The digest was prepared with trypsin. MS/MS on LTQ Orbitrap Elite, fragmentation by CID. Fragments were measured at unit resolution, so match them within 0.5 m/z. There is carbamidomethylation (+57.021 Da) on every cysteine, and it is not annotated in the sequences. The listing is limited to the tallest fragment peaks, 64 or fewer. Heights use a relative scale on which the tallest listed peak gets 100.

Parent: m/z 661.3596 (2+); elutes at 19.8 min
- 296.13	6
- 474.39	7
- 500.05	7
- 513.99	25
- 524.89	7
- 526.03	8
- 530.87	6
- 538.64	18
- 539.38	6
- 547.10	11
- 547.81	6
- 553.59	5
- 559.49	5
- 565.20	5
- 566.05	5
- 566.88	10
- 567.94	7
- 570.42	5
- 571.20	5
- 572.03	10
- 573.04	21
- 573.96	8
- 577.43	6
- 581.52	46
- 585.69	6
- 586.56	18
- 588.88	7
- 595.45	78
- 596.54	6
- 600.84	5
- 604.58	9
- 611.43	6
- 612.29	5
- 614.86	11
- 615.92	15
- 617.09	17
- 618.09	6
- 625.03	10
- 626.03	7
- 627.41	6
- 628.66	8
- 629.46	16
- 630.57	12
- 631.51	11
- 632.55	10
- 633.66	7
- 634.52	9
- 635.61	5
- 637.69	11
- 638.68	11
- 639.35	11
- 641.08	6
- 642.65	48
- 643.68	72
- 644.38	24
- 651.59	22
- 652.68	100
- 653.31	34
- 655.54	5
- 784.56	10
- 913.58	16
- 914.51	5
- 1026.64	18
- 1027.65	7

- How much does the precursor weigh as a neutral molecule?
  It comes to 1320.705 Da, via (m/z − 1.00728) × 2.

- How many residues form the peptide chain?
  It contains 11 residues.

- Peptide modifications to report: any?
  No, none.

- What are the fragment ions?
  y2 (296.13), b9^2 (513.99), b5-NH3 (539.38), b10^2 (595.45), precursor-H2O^2 (652.68), precursor-NH3^2 (653.31), b6 (655.54), b7 (784.56), b8 (913.58), b8 13C (914.51), b9 (1026.64), b9 13C (1027.65)

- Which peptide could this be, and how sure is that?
  LRGKTVEELYN (very strong)

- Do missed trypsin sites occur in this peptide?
  2, namely after R2 and K4.